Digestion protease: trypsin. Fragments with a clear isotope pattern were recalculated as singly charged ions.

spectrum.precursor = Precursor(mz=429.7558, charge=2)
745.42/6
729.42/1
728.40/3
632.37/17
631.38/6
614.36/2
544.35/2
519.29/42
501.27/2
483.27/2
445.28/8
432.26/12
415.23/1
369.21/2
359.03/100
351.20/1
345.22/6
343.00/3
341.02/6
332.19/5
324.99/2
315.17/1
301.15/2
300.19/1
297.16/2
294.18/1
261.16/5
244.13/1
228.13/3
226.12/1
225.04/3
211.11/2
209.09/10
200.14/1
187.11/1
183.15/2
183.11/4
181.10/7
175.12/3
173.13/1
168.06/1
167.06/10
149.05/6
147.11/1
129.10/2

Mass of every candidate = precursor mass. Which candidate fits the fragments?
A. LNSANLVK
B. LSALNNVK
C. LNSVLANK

Answer C: LNSVLANK. Number of matched b and y ions: 6 for A, 3 for B and 9 for C.

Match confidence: 0.99
Annotation: 445.28 y4, 745.42 y7, 631.38 y6, 261.16 y2, 332.19 y3, 728.40 y7-NH3, 228.13 b2, 129.10 y1-H2O, 211.11 b2-NH3, 297.16 b3-H2O, 544.35 y5, 315.17 b3, 147.11 y1, 244.13 y2-NH3, 200.14 a2